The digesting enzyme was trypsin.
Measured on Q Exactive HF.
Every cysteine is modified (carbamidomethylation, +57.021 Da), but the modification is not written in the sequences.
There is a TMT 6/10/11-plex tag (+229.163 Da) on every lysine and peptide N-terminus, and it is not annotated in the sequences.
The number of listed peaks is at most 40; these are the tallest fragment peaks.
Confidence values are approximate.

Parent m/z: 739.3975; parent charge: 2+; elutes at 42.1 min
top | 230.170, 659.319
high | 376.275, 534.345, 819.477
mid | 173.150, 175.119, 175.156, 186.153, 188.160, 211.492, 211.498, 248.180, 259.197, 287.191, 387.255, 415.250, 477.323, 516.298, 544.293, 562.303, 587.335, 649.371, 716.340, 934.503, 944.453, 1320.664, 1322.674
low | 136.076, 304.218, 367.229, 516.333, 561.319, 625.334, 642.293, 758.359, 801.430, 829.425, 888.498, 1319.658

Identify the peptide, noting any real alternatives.
GQEN[Deamidated]GLDGTK
Confidence: 99%
Next best: none close

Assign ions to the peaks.
376.275 y1 | 477.323 y2 | 534.345 y3 | 649.371 y4 | 819.477 y6 | 934.503 y7 | 287.191 b1 | 415.250 b2 | 544.293 b3 | 659.319 b4 | 716.340 b5 | 829.425 b6 | 944.453 b7 | 516.333 y3-H2O | 642.293 b4-NH3 | 259.197 a1 | 387.255 a2 | 516.298 a3 | 801.430 a6 | 230.170 intact tag